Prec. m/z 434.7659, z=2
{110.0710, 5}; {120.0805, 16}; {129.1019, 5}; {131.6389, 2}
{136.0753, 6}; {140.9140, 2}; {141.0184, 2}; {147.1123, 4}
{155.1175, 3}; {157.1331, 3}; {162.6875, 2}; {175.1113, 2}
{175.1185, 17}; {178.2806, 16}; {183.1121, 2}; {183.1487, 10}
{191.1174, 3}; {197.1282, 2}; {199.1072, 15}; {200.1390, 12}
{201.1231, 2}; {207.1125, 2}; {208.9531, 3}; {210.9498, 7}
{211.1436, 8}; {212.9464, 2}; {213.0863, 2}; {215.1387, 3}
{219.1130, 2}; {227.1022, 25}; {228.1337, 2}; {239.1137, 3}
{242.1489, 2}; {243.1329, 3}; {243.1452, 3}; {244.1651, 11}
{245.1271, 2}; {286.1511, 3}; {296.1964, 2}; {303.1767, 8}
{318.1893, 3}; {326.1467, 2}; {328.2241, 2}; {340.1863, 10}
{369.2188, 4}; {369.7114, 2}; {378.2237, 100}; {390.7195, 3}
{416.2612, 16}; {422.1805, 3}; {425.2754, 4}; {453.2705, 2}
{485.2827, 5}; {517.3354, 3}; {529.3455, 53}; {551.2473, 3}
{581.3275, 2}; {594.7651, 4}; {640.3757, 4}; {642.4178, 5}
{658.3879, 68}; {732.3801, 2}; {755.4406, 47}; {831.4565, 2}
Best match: LEPILQR 0.85; or LEPLLQR 0.10
Mods: none | Molecular formula: C39H69N11O11 | Calculated monoisotopic mass: 867.5178 Da | Mass error: -0.6 ppm | Matched intensity: 58% | Cleavages seen: 6 of 6 | Precursor neutral mass: 867.517 Da | Order not fixed by the main ion series: none
Explained peaks (first sequence): y1 175.1185, y2 303.1767, y3 416.2612, y4 529.3455, y6 755.4406, y6(2+) 378.2237, b2 243.1329, b3 340.1863, b4 453.2705, y2-17 286.1511, y6-18(2+) 369.2188, y6-17(2+) 369.7114, a2 215.1387, a4 425.2754, internal-PI-28 183.1487, internal-EP-28 199.1072, internal-PI 211.1436, internal-EP 227.1022, internal-LQ 242.1489

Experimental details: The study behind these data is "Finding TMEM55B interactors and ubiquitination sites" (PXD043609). Organism(s): Homo sapiens. Sample details: strain: U2OS; material: cells; genotype: overexpression of TMEM55B-GFP; extract: GFP immunoprecipitation, gel bands. The protease used was trypsin. Fragmentation: HCD; instrument: Orbitrap Fusion Lumos.